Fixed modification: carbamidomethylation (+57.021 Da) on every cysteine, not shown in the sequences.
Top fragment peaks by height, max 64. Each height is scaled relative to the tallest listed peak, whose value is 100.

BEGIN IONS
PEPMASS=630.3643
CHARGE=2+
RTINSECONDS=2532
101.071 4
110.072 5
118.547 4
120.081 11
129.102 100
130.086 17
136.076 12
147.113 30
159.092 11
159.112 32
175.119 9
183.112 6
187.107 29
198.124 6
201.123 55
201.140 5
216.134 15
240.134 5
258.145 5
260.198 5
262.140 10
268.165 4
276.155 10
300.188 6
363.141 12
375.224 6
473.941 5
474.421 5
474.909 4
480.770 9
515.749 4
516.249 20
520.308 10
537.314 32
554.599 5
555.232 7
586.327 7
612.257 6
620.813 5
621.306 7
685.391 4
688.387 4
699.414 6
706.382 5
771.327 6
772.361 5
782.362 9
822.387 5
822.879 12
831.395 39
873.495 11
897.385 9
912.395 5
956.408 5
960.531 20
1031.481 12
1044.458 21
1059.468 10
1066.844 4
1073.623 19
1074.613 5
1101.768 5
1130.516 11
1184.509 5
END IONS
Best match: SVLSGKDVVVEK
Probability: 99%
Chemical formula: C55H98N14O19
Calculated monoisotopic mass: 1258.7133 Da
Mass error: +0.6 ppm
Explained intensity: 42%
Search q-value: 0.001
Taxon: Marchantia polymorpha
Stretches of unproven order: S1-V2, G5-K6, D7-V9
What each peak is:
mz,ion
129.102,y1-H2O+
159.112,a2+
537.314,y10++
147.113,y1+
187.107,b2+
960.531,y9+
1073.623,y10+
130.086,y1-NH3+
873.495,y8+
276.155,y2+
480.770,y9++
375.224,y3+
300.188,b3+
258.145,y2-H2O+
688.387,y6+

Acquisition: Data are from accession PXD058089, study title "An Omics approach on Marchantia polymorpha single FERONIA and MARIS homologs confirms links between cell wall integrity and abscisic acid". The sample material stems from Marchantia polymorpha. enzyme=trypsin. The fragmentation method was HCD, and the measurements were made on Q Exactive Plus.